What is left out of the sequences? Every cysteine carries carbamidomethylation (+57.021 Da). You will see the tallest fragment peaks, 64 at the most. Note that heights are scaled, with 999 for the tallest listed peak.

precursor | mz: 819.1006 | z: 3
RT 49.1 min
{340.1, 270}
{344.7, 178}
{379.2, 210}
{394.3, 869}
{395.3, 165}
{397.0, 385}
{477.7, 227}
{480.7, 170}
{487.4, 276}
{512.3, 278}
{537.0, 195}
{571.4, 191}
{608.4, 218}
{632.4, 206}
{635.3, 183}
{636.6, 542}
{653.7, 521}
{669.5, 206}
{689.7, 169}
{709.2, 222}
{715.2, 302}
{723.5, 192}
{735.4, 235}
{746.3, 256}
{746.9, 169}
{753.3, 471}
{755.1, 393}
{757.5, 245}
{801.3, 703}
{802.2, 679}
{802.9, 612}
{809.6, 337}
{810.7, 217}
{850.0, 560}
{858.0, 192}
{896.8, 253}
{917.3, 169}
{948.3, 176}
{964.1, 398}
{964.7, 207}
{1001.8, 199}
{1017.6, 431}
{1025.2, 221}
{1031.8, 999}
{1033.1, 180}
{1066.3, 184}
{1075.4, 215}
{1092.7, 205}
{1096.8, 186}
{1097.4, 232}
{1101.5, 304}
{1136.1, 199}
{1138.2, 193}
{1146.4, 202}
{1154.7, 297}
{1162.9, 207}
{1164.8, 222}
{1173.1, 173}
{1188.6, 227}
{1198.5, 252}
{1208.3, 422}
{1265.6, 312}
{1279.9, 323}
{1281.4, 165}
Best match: AIVIDNEPIGSVGLLLQDDVSCK
Reliability: very high
Modified residues: only the fixed ones | Share of listed intensity explained: 25% | Backbone bonds with an ion: 10 of 22 | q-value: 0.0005 | Neutral mass: 2454.280 Da | Order not shown by the fragments: A1-I2, V3-I4, D5-E7, P8-V12, Q17-V20, S21-C22
Labelled peaks: y8 at 964.1; y21++ at 1136.1; b4 at 397.0; b7 at 755.1; b12 at 1208.3; b13 at 1265.6; b14++ at 689.7; b16++ at 802.9; b20++ at 1031.8; b22++ at 1154.7; b9-NH3 at 948.3; b17-H2O++ at 858.0; b15++ or y14++ at 746.3

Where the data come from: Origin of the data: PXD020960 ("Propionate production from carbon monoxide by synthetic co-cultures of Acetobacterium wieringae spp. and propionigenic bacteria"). Organisms in this study: Acetobacterium wieringae and Anaerotignum neopropionicum DSM 3847. Experimental condition: strain: Acetobacterium wieringae strain JM + Anaerotignum neopropionicum DSM 3847; material: cell pellet; treatment: carbon monoxide with 20 mM acetate; medium: basal medium with 1 mM formate, 0.1 g/L yeast extract, 20 mM acetate, CO/N2/CO2 (50:30:20) headspace; time: day 15; extract: SDS lysate, in-gel trypsin digest; fraction: gel slice 3. The proteins had been digested by trypsin. Spectra were acquired by CID fragmentation; the instrument was LTQ Orbitrap. MS2 resolution: low (0.5 m/z tolerance).